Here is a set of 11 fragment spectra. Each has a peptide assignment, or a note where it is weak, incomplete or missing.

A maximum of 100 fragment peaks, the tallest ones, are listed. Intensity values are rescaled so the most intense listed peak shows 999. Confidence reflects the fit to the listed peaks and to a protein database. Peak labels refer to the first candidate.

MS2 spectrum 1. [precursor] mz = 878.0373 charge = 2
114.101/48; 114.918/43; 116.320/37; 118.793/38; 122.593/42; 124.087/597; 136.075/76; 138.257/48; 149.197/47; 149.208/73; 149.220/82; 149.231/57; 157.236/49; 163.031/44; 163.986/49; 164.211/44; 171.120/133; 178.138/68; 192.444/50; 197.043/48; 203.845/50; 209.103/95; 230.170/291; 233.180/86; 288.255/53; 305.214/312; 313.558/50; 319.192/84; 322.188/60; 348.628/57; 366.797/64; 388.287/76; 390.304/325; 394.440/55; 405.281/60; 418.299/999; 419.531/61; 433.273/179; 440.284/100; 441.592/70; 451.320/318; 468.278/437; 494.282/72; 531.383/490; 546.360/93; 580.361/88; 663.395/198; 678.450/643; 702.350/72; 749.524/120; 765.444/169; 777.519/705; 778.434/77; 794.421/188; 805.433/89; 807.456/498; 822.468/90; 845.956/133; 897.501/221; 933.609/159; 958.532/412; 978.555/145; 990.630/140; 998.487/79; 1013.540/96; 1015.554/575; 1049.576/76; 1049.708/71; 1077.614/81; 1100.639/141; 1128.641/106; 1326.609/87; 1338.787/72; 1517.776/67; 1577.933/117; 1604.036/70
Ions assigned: y1+ +K[TMTpro] 451.320, y5+ 765.444, y6+ +G 822.468, y8+ +VG 978.555, y9+ +V 1077.614, b1+ +[TMTpro]-I 418.299, b2+ +I 531.383, b3+ +F 678.450, b4+ +V 777.519, b6+ +VG 933.609, b7+ +G 990.630, y6-NH3+ 805.433, a1+ 390.304, a4+ 749.524, cleaved tag 305.214
Match: [TMTpro]-IIFVVGGP[Oxidation]GSGK[TMTpro]
P(correct): 70%
Runners-up: none of these (prob. 30%)
Neutral mass: 1754.060 Da

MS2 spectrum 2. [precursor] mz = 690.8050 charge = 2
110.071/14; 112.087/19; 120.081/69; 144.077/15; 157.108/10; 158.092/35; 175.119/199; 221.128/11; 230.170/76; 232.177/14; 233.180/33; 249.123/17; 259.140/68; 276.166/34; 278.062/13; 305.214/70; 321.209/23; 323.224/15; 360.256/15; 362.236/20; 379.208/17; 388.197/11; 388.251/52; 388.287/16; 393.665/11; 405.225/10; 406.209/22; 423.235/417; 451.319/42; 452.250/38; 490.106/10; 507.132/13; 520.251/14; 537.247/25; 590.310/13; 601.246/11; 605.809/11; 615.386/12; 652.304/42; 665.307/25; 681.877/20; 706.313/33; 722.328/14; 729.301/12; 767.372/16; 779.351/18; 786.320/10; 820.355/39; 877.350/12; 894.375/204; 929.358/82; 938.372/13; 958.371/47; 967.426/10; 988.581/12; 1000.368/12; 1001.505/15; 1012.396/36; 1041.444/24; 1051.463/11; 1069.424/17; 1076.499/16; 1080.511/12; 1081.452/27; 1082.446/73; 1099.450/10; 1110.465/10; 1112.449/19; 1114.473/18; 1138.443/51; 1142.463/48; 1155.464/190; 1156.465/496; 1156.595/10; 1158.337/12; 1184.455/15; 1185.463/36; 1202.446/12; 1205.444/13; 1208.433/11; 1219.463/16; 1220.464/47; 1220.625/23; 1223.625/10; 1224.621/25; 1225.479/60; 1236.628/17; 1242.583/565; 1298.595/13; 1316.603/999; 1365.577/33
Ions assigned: y1+ +R 175.119, y2+ +T 276.166, y3+ +F 423.235, y6+ +GGD 652.304, y8+ +C[+45.9877]Q 929.358, b1+ +[+304.2071]-M[+15.9949] 452.250, b2+ +C[+45.9877] 601.246, b3+ +Q 729.301, b4+ +G 786.320, b6+ +GD 958.371, y1-H2O+ 157.108, y1-NH3+ 158.092, y2-NH3+ 259.140, y3-H2O+ 405.225, y3-NH3+ 406.209, y4-H2O+ 520.251, b2-CH4SO+ 537.247, b3-CH4SO+ 665.307, b4-CH4SO+ 722.328, b5-CH4SO+ 779.351, b6-CH4SO+ 894.375, b7-CH4SO+ 1041.444, imm. R-NH3 112.087, imm. F 120.081, cleaved tag 305.214
Match: [+304.2071]-M[+15.9949]C[+45.9877]QGGDFTR
P(correct): 90%
Runners-up: none
Protein's organism: Mus musculus
Neutral mass: 1379.595 Da

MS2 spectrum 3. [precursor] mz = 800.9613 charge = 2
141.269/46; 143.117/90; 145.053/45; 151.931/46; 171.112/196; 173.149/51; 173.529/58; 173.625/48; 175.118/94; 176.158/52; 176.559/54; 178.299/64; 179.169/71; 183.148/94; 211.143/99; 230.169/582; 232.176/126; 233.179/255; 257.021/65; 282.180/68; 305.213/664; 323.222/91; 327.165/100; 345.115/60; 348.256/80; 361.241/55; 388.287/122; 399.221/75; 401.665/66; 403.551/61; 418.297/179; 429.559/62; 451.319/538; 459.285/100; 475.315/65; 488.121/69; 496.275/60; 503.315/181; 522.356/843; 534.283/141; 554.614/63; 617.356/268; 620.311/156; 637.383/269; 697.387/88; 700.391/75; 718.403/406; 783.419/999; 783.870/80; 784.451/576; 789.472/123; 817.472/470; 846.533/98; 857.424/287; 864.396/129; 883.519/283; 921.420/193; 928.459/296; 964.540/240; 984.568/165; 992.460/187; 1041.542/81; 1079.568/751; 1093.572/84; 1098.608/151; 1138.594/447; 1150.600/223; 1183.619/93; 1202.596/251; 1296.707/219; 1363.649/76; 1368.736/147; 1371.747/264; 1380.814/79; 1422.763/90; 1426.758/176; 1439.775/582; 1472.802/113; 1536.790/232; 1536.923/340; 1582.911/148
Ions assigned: y1+ +K[TMTpro] 451.319, y2+ +A 522.356, y3+ +D 637.383, y4+ +F 784.451, y5+ +V 883.519, y6+ +T 984.568, y7+ +N 1098.608, b2+ +[TMTpro]-PT 503.315, b3+ +N 617.356, b4+ +T 718.403, b5+ +V 817.472, b6+ +F 964.540, b7+ +D 1079.568, b8+ +A 1150.600, b4-H2O+ 700.391, a2+ 475.315, a5+ 789.472, cleaved tag 305.213
Match: [TMTpro]-PTNTVFDAK[TMTpro]
P(correct): 99%
Runners-up: none
Modified residues: a TMTpro tag on the N-terminus and a TMTpro tag on K9
Mass error: -2.3 ppm
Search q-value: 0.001
Protein's organism: Mus musculus
Neutral mass: 1599.908 Da
Termini: one end was not made by the enzyme

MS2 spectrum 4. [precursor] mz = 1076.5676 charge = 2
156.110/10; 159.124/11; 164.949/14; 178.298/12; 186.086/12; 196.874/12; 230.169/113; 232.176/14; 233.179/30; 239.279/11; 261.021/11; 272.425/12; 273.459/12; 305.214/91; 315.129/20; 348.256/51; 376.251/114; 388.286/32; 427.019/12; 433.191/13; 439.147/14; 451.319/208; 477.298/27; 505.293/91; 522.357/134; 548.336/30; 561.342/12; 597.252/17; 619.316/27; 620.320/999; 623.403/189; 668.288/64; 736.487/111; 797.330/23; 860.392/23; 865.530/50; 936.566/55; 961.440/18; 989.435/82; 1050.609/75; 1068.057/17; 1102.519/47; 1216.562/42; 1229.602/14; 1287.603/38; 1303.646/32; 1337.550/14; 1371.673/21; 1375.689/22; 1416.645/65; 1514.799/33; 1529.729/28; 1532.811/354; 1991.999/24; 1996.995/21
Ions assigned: y1+ +K[TMTpro] 451.319, y2+ +A 522.357, y3+ +T 623.403, y4+ +L 736.487, y5+ +E 865.530, y6+ +A 936.566, y7+ +N 1050.609, y11+ 1532.811, b1+ +[TMTpro]-A 376.251, b2+ +E 505.293, b3+ +D 620.320, b5+ +E[Dehydrated]E 860.392, b6+ +E 989.435, b7+ +I 1102.519, b8+ +N 1216.562, b9+ +A 1287.603, b10+ +E 1416.645, b11+ +L 1529.729, y11-H2O+ 1514.799, a1+ 348.256, a2+ 477.298, a6+ 961.440, precursor-NH3++ 1068.057, internal-NA 186.086, internal-NAE 315.129, cleaved tag 305.214
Match: [TMTpro]-AEDE[Dehydrated]EEINAELTAK[TMTpro]
P(correct): 40%
Runners-up: [TMTpro]-AEDEE[Dehydrated]EINAELTAK[TMTpro] (prob. 40%); [TMTpro]-AEDEEE[Dehydrated]INAELTAK[TMTpro] (prob. 5%)
Localization is not certain.
Neutral mass: 2151.121 Da

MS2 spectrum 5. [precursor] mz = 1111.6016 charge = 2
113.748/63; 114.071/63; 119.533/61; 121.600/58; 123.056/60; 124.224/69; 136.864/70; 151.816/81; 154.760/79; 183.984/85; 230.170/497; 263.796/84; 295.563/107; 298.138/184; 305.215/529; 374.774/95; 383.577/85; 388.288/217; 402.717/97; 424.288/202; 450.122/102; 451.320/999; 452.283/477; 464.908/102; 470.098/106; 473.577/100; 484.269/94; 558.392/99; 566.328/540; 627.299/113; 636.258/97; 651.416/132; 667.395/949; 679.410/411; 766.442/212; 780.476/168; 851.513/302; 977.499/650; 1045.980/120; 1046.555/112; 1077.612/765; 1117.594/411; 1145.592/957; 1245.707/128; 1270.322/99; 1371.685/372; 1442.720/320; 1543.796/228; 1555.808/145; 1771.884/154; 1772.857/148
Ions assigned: y1+ +K[TMTpro] 451.320, y3+ +TD 667.395, y4+ +I 780.476, y5+ +A 851.513, y7+ +PE 1077.612, y9+ +PA 1245.707, y13+ 1543.796, b1+ +[TMTpro]-F 452.283, b2+ +N 566.328, b3+ +I 679.410, b4+ +S 766.442, b7+ +N[Ammonia-loss]GG 977.499, b9+ +PA 1145.592, b11+ +PE 1371.685, b12+ +A 1442.720, b13+ +I 1555.808, b15+ +TD 1771.884, a1+ 424.288, a3+ 651.416, a9+ 1117.594, internal-ISN[Ammonia-loss] 298.138, internal-PEAITD 627.299, cleaved tag 305.215
Match: [TMTpro]-FNISN[Ammonia-loss]GGPAPEAITDK[TMTpro]
P(correct): 70%
Runners-up: none of these (prob. 30%)
Neutral mass: 2221.189 Da

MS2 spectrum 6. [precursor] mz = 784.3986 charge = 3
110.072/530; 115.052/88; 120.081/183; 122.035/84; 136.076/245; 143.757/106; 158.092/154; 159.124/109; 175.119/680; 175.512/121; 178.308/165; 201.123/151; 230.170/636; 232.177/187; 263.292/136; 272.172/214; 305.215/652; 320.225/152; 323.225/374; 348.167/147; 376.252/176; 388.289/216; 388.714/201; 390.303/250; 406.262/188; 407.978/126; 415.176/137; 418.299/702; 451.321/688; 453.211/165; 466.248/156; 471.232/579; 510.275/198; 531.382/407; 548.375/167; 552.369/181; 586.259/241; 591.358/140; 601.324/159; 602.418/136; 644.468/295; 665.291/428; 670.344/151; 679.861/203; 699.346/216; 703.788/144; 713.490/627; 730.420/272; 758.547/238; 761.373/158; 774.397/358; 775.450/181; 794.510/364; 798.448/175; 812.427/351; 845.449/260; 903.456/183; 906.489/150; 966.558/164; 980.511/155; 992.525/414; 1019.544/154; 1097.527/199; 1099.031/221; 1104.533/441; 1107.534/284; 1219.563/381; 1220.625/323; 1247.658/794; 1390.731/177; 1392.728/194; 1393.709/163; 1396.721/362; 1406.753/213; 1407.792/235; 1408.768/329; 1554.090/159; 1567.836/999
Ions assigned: y1+ +R 175.119, y4+ +QD[Dehydrated]A 471.232, y5+ +D 586.259, y6+ +I 699.346, y7+ +L 812.427, y9+ +YE 1104.533, y10+ +D 1219.563, b4++ 388.714, b7+ +GSV 1019.544, b7++ 510.275, b9+ +ID 1247.658, y1-NH3+ 158.092, b6-NH3+ 903.456, b11-H2O++ 761.373, imm. Y 136.076, cleaved tag 305.215
Match: [TMTpro]-RAEDGSVIDYELIDQD[Dehydrated]AR
P(correct): 85%
Runners-up: none of these (prob. 15%)
Modified residues: a TMTpro tag on the N-terminus and dehydration on D16
Mass error: +0.6 ppm
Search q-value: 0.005
Protein's organism: Mus musculus
Neutral mass: 2350.174 Da

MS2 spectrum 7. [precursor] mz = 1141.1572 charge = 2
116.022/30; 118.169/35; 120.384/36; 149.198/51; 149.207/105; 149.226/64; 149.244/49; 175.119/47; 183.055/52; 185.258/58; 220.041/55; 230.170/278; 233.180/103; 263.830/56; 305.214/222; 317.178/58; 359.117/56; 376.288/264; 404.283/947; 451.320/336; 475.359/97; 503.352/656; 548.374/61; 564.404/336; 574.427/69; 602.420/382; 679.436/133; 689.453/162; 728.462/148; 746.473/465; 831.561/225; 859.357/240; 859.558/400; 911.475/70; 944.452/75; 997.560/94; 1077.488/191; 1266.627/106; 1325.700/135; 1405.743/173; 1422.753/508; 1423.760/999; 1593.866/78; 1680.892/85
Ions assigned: y1+ +K[TMTpro] 451.320, y2+ +L 564.404, y3+ +D 679.436, y5+ +W[Trp->Kynurenin]Q 997.560, y9+ 1325.700, y10+ +P 1422.753, b1+ +[TMTpro]-V 404.283, b2+ +V 503.352, b3+ +V 602.420, b4+ +S 689.453, b5+ +G 746.473, b6+ +L 859.558, b5-H2O+ 728.462, a1+ 376.288, a2+ 475.359, a3+ 574.427, a6+ 831.561, cleaved tag 305.214
Match: [TMTpro]-VVVSGLPPSGSW[Trp->Kynurenin]QDLK[TMTpro]
P(correct): 85%
Runners-up: none of these (prob. 15%)
Modified residues: a TMTpro tag on the N-terminus, oxidation to kynurenine on W12 and a TMTpro tag on K16
Mass error: +1.0 ppm
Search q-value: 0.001
Protein's organism: Mus musculus
Neutral mass: 2280.300 Da

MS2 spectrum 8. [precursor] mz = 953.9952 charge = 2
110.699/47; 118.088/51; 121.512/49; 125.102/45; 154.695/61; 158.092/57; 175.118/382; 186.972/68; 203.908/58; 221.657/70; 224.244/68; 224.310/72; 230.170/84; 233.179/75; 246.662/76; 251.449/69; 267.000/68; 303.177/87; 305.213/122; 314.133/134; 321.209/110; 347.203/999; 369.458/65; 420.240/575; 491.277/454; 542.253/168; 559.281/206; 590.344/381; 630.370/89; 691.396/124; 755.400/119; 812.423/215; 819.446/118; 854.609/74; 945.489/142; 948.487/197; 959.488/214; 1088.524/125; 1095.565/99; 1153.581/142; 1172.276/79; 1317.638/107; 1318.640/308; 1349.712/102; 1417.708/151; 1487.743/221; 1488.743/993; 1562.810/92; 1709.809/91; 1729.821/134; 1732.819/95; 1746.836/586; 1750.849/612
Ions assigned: y1+ +R 175.118, y3+ +TA 347.203, y5+ +PD 559.281, y7+ +PV 755.400, y8+ +G 812.423, y9+ +F 959.488, y10+ +E 1088.524, y12+ +TQ 1317.638, y14+ +AV 1487.743, b1+ +[TMTpro]-N[Deamidated] 420.240, b2+ +A 491.277, b3+ +V 590.344, b4+ +T 691.396, b5+ +Q 819.446, b6+ +E 948.487, b7+ +F 1095.565, y1-NH3+ 158.092, y5-NH3+ 542.253, internal-PDT 314.133, cleaved tag 305.213
Match: [TMTpro]-N[Deamidated]AVTQEFGPVPDTAR
P(correct): 99%
Runners-up: none
Modified residues: a TMTpro tag on the N-terminus and deamidation on N1
Mass error: +0.1 ppm
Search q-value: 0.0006
Protein's organism: Mus musculus
Neutral mass: 1905.976 Da

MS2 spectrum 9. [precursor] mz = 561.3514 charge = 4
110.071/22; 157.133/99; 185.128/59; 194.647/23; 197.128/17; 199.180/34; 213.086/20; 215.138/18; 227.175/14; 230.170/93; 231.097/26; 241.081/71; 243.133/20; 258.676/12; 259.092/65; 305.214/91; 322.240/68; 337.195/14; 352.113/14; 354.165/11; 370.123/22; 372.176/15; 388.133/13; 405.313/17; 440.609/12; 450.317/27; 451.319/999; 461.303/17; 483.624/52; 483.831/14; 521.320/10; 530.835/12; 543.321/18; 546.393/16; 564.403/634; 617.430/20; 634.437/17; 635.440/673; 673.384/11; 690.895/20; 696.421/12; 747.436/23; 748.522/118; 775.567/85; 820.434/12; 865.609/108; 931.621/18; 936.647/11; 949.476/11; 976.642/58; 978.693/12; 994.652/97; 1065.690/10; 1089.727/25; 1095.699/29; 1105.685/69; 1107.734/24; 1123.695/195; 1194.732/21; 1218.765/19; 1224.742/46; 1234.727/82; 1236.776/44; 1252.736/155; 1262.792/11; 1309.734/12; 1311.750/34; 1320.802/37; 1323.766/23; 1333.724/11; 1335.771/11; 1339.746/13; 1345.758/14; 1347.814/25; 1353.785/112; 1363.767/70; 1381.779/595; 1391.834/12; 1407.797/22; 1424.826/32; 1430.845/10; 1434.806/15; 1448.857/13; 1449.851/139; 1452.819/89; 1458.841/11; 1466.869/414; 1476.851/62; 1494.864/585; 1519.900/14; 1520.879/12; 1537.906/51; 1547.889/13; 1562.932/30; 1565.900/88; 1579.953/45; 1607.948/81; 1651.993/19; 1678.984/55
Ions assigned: y1+ +K[TMTpro] 451.319, y2+ +L 564.403, y3+ +A 635.440, y4+ +I 748.522, b2+ +K[TMTpro]K[TMTpro] 865.609, b3+ +E 994.652, b4+ +E 1123.695, b5+ +E 1252.736, b6+ +E 1381.779, b7+ +L 1494.864, b8+ +I 1607.948, b9+ +A 1678.984, y2-H2O+ 546.393, y3-H2O+ 617.430, b3-H2O+ 976.642, b4-H2O+ 1105.685, b5-H2O+ 1234.727, b6-H2O+ 1363.767, b7-H2O+ 1476.851, a1+ 405.313, a4+ 1095.699, a5+ 1224.742, a6+ 1353.785, a7+ 1466.869, a8+ 1579.953, internal-IA-CO 157.133, internal-IA 185.128, internal-LI-CO 199.180, internal-EL-CO 215.138, internal-LI 227.175, internal-EE-CO 231.097, internal-EE-H2O 241.081, internal-EL 243.133, internal-EE 259.092, internal-EEL-H2O 354.165, internal-EEE-H2O 370.123, internal-EEL 372.176, internal-EEE 388.133, internal-K[TMTpro]EEE 820.434, cleaved tag 305.214
Match: K[TMTpro]K[TMTpro]EEEELIALK[TMTpro]
P(correct): 95%
Runners-up: none
Modified residues: a TMTpro tag on K1, a TMTpro tag on K2 and a TMTpro tag on K11
Mass error: -0.0 ppm
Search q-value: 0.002
Neutral mass: 2241.376 Da

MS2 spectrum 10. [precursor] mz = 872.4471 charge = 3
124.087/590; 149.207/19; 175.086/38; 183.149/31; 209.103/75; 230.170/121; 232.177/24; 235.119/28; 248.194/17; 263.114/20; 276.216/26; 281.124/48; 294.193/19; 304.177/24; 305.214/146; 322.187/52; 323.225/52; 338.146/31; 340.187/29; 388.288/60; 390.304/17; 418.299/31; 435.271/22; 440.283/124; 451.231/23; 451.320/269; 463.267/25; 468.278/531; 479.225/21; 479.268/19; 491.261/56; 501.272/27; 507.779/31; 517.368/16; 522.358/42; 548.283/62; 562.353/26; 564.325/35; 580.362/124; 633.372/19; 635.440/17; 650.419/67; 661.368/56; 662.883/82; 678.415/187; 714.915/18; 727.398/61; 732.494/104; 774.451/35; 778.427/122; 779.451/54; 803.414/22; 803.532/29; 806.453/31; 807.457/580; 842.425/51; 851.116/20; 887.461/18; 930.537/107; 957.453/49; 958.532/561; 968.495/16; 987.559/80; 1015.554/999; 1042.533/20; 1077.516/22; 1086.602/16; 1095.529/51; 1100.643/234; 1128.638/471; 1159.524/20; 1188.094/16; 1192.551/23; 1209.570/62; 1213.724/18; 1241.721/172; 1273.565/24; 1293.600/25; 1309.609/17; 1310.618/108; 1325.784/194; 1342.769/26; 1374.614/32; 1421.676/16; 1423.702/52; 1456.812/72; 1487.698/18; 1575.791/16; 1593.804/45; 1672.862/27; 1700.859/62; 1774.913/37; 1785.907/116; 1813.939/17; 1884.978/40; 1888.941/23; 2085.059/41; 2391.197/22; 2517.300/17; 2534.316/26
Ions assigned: y1+ +K[TMTpro] 451.320, y2+ +E 580.362, y3+ +M[Oxidation] 727.398, y4+ +D 842.425, y5+ +D 957.453, y5++ 479.225, b1+ +[TMTpro]-Y 468.278, b3+ +PI 678.415, b4+ +E 807.457, b12++ 887.461, b13+ +D 1888.941, y2-H2O+ 562.353, y4-CH4SO+ 778.427, a1+ 440.283, a3+ 650.419, precursor-CH4SO+++ 851.116, internal-PIE 340.187, cleaved tag 305.214
Match: [TMTpro]-YPIEHSIITNWDDM[Oxidation]EK[TMTpro]
P(correct): 75%
Runners-up: none of these (prob. 25%)
Neutral mass: 2614.319 Da

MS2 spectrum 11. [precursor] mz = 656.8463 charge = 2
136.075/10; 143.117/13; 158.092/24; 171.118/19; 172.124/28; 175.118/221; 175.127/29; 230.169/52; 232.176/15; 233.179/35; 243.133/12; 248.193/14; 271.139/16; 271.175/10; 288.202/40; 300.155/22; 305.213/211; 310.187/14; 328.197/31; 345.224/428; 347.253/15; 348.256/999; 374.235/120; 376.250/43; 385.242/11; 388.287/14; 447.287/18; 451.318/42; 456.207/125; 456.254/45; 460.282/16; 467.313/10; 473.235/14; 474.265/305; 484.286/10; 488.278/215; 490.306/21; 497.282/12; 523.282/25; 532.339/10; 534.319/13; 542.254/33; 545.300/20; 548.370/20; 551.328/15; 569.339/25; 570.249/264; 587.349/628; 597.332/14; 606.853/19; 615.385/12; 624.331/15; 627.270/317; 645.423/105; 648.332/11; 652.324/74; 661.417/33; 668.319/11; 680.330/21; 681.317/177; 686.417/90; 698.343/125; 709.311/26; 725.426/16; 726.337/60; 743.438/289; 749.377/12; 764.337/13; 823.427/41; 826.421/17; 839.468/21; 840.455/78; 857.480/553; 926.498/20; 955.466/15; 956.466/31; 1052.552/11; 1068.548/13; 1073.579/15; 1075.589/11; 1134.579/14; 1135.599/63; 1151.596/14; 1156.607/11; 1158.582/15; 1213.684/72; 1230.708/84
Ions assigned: y1+ +R 175.118, y2+ +I 288.202, y3+ +G 345.224, y4+ +E 474.265, y5+ +L 587.349, y6+ +V 686.417, y7+ +G 743.438, y8+ +N 857.480, b1+ +[+304.2071]-C[+47.9847] 456.207, b2+ +N 570.249, b3+ +G 627.270, b4+ +V 726.337, y1-NH3+ 158.092, y2-NH3+ 271.175, y3-NH3+ 328.197, y4-H2O+ 456.254, y5-H2O+ 569.339, y7-H2O+ 725.426, y8-H2O+ 839.468, y8-NH3+ 840.455, b4-NH3+ 709.311, a2+ 542.254, a4+ 698.343, precursor-NH3++ 648.332, internal-LE 243.133, internal-NGV 271.139, internal-LEG 300.155, cleaved tag 305.213
Match: [+304.2071]-C[+47.9847]NGVLEGIR
P(correct): 40%
Runners-up: none of these (prob. 60%)
Neutral mass: 1311.678 Da

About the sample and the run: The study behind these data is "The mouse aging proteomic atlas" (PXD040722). Source species: Mus musculus. The proteins underwent trypsin digestion. Acquisition instrument: Orbitrap Fusion Lumos.